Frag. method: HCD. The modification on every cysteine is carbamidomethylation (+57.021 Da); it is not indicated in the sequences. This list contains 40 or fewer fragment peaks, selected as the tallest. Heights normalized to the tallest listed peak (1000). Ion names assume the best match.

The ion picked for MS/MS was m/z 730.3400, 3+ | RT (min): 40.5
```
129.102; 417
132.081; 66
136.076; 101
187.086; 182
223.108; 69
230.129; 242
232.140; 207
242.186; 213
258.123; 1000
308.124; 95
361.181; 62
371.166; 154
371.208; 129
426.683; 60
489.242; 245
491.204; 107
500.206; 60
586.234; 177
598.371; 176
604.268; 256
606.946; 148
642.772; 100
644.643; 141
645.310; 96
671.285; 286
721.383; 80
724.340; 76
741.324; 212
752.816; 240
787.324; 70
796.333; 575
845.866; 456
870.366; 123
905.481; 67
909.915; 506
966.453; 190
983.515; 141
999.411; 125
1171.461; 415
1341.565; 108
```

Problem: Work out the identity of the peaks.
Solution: 232.14 (y2), 361.18 (y3), 489.24 (y4), 604.27 (y5), 741.32 (y6), 371.17 (y6++), 870.37 (y7), 999.41 (y8), 500.21 (y8++), 1171.46 (y10), 586.23 (y10++), 642.77 (y11++), 1341.57 (y12), 671.29 (y12++), 752.82 (y13++), 796.33 (y14++), 845.87 (y15++), 909.92 (y16++), 606.95 (y16+++), 966.45 (y17++), 644.64 (y17+++), 426.68 (y7-H2O++), 491.20 (y8-H2O++), 787.32 (y14-H2O++), 242.19 (int LK), 308.12 (int SYG), 136.08 (Y immonium)

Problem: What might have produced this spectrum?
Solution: CPLKVSYGIGDEEHDQEGR
Confidence: fairly high, 90%
Alternative assignments: none